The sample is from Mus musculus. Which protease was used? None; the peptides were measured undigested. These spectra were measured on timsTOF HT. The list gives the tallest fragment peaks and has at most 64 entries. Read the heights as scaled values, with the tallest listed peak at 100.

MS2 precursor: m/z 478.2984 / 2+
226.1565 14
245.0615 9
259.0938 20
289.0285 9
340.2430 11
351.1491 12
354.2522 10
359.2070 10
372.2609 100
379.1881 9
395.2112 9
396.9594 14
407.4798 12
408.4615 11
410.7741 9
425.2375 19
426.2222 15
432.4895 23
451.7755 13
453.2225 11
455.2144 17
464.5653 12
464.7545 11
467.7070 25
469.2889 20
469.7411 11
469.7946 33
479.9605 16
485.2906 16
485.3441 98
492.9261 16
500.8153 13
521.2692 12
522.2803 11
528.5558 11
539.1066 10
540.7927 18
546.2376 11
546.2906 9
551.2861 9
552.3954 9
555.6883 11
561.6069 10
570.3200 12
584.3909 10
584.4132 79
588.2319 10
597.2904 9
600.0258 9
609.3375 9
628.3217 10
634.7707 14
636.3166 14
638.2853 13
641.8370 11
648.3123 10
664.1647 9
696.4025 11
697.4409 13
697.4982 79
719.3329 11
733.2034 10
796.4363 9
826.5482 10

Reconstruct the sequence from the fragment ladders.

The neutral mass of the precursor (m/z 478.2984, 2+) is 954.582 Da.

y ladder from the C-terminus, baseline water + proton = 19.018:
y ion 372.2609: +353.2431 = residues left unassigned
y ion 485.3441: +113.0832 = L/I
y ion 584.4132: +99.0691 = V
y ion 697.4982: +113.0850 = L/I
y ion 826.5482: +129.0500 = E
Delta (MH+ - last y): 129.04 = E

Together the steps give EELVL<353.2431>, with each open stretch written as its mass. Leu and Ile weigh the same, so both are written L.

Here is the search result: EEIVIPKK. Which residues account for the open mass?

Gap 353.2431 -> PKK (353.243)
Whole peptide: calculated 954.575 Da, measured 954.582.

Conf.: 99%
Annotated peaks: b2 (259.0938) | y3-H2O (354.2522) | y3 (372.2609) | precursor-H2O++ (469.2889) | y4 (485.3441) | y5 (584.4132) | y6 (697.4982) | y7 (826.5482)